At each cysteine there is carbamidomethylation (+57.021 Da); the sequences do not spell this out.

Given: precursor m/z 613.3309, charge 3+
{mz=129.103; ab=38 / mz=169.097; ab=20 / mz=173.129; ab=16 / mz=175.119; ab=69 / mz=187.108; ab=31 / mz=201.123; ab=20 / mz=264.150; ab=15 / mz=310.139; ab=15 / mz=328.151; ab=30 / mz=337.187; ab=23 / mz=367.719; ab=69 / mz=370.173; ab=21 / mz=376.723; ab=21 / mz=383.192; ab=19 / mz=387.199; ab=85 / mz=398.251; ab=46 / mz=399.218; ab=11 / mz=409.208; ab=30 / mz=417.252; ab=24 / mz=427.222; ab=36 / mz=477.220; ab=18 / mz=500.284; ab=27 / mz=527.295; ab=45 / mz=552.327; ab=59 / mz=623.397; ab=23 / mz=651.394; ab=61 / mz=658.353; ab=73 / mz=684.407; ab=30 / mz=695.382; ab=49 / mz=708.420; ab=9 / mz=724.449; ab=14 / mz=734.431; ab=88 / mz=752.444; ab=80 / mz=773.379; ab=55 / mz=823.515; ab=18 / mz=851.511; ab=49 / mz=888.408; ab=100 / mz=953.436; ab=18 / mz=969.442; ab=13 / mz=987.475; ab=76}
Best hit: RVAAPGVTVVDDGTIPDR
Conf.: 99%
Close rivals: none
Formula: C78H132N24O27
Theoretical neutral mass: 1836.9694 Da
Error: +0.8 ppm
Matched intensity: 74%
Bond coverage: 11 of 17
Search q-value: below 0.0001
Organism: Paracoccus denitrificans
Observed mass: 1836.971 Da
Residues the ladder does not order: R1-A4, P5-G6, G13-T14, P16-D17
Fragment assignments:
169.10  internal AP
173.13  internal VT-CO
175.12  y1+
201.12  internal VT
367.72  b8-H2O++
370.17  y3-NH3+
376.72  b8++
387.20  y3+
398.25  b4+
417.25  b9-H2O++
427.22  internal TIPD
500.28  y4+
552.33  b6+
623.40  a7+
651.39  b7+
658.35  y6+
724.45  a8+
734.43  b8-H2O+
752.44  b8+
773.38  y7+
823.52  a9+
851.51  b9+
888.41  y8+
987.48  y9+

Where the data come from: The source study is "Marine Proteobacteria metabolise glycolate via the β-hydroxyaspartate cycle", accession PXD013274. Sample from Paracoccus denitrificans PD1222. Sample conditions: strain: PD1222; material: cells; time: mid-exponential phase; extract: SDS lysate, tryptic peptides (SP3). Enzyme used for proteolysis: trypsin. For these measurements the instrument was Q Exactive.